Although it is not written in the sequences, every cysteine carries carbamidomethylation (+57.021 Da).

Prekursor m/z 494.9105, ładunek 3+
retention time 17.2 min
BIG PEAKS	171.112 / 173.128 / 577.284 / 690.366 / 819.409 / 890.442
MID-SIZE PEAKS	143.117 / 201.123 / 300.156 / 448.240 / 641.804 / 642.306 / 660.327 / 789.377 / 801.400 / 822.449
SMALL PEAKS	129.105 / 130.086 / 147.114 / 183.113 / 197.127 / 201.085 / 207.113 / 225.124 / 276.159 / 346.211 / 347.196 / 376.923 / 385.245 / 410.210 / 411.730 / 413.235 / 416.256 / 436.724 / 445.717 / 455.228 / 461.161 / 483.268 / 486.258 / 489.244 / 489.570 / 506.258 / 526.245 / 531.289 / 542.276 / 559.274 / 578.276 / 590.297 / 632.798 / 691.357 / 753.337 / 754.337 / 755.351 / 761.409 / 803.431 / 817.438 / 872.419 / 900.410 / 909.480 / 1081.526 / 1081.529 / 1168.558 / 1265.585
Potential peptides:
1. SLNSGDSPEIHAQK (confidence 0.99)
Mods: none
Formula: C61H99N19O24
Precursor mass error: -0.9 ppm
Bond coverage: 8 of 13
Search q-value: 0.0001
Residues whose order the peaks leave open: S1-L2, G5-D6, P8-I10, A12-Q13
Matched peaks:
130.09  y1-NH3
147.11  y1
173.13  a2
183.11  b2-H2O
201.12  b2
346.21  y3
411.73  y7(2+)
483.27  y4
489.24  precursor-NH3(3+)
632.80  y12-H2O(2+)
641.80  y12(2+)
822.45  y7
909.48  y8
1081.53  y10
1168.56  y11
1265.59  y12-NH3

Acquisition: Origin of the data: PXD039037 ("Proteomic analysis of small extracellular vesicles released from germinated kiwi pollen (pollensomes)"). The biological source of the sample is Actinidia chinensis. Experimental condition: material: extracellular vesicles from pollen; treatment: germinated pollen; medium: germination medium (10% sucrose, boric acid, calcium nitrate). The peptides come from proteins digested with trypsin. The instrument was TripleTOF 6600.